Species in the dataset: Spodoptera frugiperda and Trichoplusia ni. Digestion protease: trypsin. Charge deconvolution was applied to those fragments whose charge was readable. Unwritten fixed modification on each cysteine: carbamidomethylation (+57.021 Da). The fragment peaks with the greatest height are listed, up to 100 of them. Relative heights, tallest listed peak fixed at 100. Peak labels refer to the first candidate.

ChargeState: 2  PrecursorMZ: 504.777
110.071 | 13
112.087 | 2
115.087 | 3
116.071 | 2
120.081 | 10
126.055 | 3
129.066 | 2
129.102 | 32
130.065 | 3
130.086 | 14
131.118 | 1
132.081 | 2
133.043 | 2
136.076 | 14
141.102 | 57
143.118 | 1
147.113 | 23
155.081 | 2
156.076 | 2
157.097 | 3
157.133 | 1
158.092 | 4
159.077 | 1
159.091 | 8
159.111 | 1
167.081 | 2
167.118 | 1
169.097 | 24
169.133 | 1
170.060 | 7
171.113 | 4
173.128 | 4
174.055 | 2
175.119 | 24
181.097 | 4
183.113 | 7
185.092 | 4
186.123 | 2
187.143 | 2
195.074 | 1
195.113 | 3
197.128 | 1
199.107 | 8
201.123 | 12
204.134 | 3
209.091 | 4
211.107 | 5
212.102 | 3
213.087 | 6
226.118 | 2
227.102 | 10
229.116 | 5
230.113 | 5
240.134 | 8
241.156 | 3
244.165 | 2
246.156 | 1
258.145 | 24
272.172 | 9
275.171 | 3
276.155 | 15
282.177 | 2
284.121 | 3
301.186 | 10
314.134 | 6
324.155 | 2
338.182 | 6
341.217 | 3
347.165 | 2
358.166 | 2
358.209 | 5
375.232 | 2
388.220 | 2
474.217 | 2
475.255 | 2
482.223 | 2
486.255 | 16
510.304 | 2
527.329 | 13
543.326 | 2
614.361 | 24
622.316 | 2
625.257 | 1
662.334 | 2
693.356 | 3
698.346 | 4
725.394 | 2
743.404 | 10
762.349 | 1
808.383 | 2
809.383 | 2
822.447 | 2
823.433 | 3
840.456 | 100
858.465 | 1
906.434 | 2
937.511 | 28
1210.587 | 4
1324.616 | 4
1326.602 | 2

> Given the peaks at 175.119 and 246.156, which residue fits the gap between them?
Here the gap is 71.037, a match for alanine (A) with its residue mass of 71.037.

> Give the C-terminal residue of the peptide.
The residue is arginine (R).

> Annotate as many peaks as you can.
175.119 (y1), 246.156 (y2), 527.329 (y5), 614.361 (y6), 743.404 (y7), 840.456 (y8), 937.511 (y9), 169.097 (b2), 482.223 (b5), 158.092 (y1-NH3), 510.304 (y5-NH3), 725.394 (y7-H2O), 822.447 (y8-H2O), 823.433 (y8-NH3), 141.102 (a2), 157.097 (internal-SP-CO), 167.081 (internal-SP-H2O), 167.118 (internal-PP-CO), 185.092 (internal-SP), 195.113 (internal-PP), 199.107 (internal-PE-CO), 209.091 (internal-PE-H2O), 227.102 (internal-PE), 314.134 (internal-PES), 324.155 (internal-PPE), 112.087 (imm. R-NH3)

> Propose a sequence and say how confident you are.
APPESPALAR
Probability correct: 0.99
Other candidates: n/a